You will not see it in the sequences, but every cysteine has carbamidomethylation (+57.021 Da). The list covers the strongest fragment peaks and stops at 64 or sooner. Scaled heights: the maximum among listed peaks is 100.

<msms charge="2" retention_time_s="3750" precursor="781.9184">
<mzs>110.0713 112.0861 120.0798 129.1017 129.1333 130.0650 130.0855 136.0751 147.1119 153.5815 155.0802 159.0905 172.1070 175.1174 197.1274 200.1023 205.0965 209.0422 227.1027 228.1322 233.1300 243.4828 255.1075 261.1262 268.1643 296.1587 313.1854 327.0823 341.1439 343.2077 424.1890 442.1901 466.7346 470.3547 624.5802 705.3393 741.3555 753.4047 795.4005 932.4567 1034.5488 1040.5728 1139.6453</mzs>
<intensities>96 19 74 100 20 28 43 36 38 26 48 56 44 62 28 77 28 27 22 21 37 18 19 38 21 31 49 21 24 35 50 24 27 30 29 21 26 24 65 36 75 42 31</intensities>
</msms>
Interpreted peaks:
y1+ +R	175.1174
y3+ +PA	343.2077
y10+	1040.5728
y11+ +V	1139.6453
b2+ +M[+15.9949]L	261.1262
b3+ +Y	424.1890
b2-CH4SO+	197.1274
a2+	233.1300
Imm-R-NH3	112.0861
Imm-Y	136.0751
Rank 1: M[+15.9949]LYVGNTQIALPAR (90%)
Error: -4.1 ppm | Intensity explained: 23% | Bond coverage: 5 of 13 | Protein match: Methyltransferase FkbM domain-containing protein (NITMOv2_3503, A0A0K2GG09) | Organism: Nitrospira moscoviensis | Measured neutral mass: 1561.822 Da

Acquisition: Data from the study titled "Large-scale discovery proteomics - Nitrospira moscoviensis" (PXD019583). The sample is from Nitrospira moscoviensis. Experimental condition: run type: fraction series; strain: M-1; genome: NZ_CP011801.1; material: cells; medium: NOB mineral salts medium with nitrite; setting: membrane bioreactor, steady state; extract: soluble protein fraction, high pH reversed-phase fractionated; fraction: high pH fraction 6. Protease for the digest: trypsin. The experiment used Q Exactive as its mass spectrometer.